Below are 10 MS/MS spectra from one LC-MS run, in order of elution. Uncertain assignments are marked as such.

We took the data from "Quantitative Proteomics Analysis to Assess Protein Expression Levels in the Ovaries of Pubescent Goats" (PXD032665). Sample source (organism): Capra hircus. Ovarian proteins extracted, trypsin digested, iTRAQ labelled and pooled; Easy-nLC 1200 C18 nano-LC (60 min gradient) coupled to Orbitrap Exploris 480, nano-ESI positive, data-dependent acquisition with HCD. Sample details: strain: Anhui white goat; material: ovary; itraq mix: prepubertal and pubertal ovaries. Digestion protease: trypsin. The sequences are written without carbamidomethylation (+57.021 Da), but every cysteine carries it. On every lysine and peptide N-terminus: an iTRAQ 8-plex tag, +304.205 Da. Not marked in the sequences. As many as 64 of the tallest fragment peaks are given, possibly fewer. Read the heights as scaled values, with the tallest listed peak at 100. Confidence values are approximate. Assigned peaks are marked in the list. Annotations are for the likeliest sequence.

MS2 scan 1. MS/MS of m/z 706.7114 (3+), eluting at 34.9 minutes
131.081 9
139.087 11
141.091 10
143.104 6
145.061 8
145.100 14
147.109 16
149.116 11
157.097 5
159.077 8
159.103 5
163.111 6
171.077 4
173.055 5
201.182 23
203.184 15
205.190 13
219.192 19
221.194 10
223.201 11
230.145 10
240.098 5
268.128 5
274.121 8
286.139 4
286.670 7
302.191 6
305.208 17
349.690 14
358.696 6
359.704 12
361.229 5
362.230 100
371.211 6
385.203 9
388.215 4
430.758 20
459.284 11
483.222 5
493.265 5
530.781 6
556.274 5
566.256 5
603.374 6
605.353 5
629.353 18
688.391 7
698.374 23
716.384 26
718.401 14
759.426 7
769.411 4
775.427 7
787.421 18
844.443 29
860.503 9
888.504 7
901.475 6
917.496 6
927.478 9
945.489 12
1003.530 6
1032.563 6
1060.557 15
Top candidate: no confident match

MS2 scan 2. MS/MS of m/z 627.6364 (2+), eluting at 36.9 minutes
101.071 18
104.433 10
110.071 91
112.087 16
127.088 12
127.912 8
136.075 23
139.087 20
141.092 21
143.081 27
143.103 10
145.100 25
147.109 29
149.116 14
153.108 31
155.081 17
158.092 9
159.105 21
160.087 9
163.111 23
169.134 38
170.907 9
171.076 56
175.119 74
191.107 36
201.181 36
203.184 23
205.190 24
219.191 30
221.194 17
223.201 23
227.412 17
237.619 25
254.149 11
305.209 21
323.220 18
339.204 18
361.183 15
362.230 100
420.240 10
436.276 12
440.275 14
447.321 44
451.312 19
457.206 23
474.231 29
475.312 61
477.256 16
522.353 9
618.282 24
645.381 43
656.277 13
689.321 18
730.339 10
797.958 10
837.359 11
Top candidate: no reliable match

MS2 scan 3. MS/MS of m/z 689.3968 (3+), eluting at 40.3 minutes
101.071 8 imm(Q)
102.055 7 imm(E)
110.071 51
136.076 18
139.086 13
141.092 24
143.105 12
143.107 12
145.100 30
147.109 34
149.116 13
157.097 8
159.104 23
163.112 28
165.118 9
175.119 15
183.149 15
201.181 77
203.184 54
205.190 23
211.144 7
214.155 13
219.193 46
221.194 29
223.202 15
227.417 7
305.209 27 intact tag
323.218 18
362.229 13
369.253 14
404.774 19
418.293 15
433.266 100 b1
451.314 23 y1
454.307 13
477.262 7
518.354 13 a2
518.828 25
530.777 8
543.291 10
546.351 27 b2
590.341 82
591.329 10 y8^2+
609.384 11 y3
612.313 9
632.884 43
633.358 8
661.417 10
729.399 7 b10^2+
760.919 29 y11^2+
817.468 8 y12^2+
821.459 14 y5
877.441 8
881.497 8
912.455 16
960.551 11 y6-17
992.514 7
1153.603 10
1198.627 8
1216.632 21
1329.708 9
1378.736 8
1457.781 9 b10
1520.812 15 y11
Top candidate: QIPLEGFRPDSAK (prob. 0.60); or other (prob. 0.40)

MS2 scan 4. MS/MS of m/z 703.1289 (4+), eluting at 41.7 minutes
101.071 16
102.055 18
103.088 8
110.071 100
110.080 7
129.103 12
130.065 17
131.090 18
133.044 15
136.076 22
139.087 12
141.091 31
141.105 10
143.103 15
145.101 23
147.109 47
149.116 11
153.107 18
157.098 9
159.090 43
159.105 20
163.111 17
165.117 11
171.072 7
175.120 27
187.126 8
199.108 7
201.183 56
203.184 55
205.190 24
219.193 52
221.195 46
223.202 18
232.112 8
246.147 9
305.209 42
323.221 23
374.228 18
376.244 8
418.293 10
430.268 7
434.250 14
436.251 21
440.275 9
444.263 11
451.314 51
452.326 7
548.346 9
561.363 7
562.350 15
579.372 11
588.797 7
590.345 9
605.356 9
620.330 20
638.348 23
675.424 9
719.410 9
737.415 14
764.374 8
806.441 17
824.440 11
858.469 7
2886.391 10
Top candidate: no peptide assigned

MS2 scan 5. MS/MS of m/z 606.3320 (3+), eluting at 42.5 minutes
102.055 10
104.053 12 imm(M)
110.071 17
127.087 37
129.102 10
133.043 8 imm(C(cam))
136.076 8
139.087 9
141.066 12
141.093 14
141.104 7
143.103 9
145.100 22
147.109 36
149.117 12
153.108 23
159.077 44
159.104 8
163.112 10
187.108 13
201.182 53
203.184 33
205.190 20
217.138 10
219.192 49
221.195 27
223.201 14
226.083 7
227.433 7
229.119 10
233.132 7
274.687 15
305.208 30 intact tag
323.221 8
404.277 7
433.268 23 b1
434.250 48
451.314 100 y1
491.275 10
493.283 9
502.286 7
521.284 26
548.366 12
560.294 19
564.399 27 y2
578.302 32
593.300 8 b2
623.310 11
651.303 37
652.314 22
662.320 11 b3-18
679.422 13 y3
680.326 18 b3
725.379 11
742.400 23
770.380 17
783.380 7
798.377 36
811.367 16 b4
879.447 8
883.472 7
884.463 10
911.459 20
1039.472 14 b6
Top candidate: QCSMLDVDLK (prob. 0.95)

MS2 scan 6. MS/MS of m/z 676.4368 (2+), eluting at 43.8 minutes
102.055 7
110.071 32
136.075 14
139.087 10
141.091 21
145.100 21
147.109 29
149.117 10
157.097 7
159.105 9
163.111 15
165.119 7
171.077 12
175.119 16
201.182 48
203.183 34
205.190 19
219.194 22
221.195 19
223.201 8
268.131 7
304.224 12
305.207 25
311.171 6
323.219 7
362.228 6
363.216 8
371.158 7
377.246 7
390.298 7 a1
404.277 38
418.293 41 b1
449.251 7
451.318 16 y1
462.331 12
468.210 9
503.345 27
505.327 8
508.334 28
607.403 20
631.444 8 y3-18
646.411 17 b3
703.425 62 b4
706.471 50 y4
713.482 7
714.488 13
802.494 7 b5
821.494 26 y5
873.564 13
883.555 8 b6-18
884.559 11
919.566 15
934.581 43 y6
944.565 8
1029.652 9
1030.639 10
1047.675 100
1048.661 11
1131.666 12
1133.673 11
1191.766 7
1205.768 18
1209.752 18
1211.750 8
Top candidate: IIDGVVK (prob. 0.90)

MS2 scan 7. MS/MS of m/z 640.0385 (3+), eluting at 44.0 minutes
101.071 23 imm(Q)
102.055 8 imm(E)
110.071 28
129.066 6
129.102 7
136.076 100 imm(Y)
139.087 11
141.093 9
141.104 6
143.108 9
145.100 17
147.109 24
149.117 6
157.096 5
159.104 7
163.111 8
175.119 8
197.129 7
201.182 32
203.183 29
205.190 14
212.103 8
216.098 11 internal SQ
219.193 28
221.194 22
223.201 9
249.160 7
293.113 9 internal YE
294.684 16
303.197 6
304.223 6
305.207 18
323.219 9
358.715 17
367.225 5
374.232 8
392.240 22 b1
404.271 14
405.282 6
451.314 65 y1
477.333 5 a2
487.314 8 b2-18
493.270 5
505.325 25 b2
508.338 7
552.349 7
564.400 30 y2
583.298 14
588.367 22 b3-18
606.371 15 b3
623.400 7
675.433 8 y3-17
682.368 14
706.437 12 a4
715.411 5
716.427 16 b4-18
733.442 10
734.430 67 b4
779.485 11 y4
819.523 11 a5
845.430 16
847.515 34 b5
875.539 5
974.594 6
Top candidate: SLTQLYESQLK (prob. 0.98)
From protein: Golgin A4 (GOLGA4, A0A452EUH7)
Location: 935-945

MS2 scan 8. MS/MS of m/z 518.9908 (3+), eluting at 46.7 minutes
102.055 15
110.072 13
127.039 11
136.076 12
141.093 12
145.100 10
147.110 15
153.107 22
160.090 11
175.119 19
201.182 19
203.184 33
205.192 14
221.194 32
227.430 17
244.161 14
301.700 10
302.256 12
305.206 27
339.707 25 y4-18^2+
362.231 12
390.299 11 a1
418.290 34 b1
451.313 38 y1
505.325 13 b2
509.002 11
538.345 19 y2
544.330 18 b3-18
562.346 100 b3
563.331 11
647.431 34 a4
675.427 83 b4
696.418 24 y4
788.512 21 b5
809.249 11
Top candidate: LSGLLAGTSK (prob. 0.98)

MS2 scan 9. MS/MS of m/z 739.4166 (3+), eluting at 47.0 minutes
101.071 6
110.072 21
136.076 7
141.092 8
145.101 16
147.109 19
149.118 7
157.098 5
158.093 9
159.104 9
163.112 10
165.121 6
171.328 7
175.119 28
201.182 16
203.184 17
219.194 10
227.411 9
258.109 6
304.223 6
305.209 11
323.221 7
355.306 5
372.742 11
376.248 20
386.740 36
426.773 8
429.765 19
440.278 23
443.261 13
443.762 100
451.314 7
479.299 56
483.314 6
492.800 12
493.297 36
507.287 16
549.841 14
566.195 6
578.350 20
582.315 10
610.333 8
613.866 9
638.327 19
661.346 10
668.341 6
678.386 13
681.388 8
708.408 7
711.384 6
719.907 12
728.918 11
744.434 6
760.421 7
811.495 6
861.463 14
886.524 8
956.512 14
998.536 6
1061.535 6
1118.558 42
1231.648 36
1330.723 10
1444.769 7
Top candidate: no peptide assigned

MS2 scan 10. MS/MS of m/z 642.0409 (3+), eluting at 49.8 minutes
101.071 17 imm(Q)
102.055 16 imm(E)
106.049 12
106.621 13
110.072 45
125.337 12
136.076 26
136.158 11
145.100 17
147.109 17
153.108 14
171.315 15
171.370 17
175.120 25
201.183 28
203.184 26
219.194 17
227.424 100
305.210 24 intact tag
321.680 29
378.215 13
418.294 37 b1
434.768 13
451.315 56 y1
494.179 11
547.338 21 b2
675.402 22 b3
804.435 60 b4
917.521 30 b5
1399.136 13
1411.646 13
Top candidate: LEQELLQDTVK (prob. 0.90)